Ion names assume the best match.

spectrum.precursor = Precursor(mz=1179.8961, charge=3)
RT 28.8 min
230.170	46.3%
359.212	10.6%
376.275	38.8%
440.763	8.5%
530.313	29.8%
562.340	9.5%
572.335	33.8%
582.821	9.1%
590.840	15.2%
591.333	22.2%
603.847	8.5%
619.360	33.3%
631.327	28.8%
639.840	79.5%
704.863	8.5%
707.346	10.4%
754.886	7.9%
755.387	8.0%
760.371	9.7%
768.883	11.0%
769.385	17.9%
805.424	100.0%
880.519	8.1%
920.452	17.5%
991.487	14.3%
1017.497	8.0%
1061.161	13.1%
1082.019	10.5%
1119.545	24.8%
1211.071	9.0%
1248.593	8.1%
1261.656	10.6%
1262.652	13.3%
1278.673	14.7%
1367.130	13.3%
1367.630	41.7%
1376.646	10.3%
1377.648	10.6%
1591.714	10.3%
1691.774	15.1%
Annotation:
- 230.170: intact tag
- 359.212: b1
- 376.275: y1
- 562.340: y3
- 572.335: b3
- 619.360: y4
- 631.327: b10-NH3²⁺
- 639.840: b10²⁺
- 760.371: b12-NH3²⁺
- 768.883: b12²⁺
- 769.385: b12²⁺+i
- 805.424: y6
- 920.452: y7
- 991.487: y8
- 1119.545: y10
- 1248.593: y11
- 1261.656: b10-NH3
- 1262.652: b10-NH3+i
- 1278.673: b10
- 1367.130: b26²⁺
- 1367.630: b26²⁺+i
- 1376.646: y13
- 1377.648: y13+i
Possible peptides:
#1 [+229.1629]-EGRPPRPSGDEEPAAAGEEGAEGAADGEGGEK[+229.1629] (90%)
Calculated monoisotopic mass: 3536.6657 Da; Bond coverage: 13 of 31; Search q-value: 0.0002; Protein match: Stretchin-Mlck, isoform R (Strn-Mlck, A1ZA73); Residues: 1449-1480; Precursor neutral mass: 3536.666 Da

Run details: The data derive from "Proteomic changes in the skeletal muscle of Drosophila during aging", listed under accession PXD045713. The analysed material came from Drosophila melanogaster. Recorded for this sample: run type: fraction series; strain: w1118; material: thorax (skeletal muscle), male; mixed conditions: age 1 week and 8 weeks; fraction: 12. The enzyme used for digestion was trypsin. The instrument in this experiment was Orbitrap Fusion; ions were fragmented by HCD.